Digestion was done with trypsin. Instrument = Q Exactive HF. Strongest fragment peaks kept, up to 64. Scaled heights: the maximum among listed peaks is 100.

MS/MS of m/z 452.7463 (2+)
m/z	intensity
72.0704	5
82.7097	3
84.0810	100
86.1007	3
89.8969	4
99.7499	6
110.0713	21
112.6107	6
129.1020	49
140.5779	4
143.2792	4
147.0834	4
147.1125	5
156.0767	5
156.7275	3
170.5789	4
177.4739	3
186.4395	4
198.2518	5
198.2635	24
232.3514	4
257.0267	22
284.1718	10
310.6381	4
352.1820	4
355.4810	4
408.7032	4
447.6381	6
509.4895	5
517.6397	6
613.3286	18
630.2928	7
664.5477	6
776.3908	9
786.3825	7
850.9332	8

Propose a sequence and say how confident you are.
KYSELHK
P(correct): 0.98

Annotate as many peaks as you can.
84.0810 immonium K-NH3
129.1020 y1-H2O
110.0713 immonium H
613.3286 y5
284.1718 y2
776.3908 y6
147.1125 y1

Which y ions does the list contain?
y1, y2, y5 and y6.

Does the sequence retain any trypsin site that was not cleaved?
Yes; the enzyme missed 1, after K1.

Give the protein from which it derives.
Elongation factor 1-gamma, putative (G4LXB1), residues 215 to 221.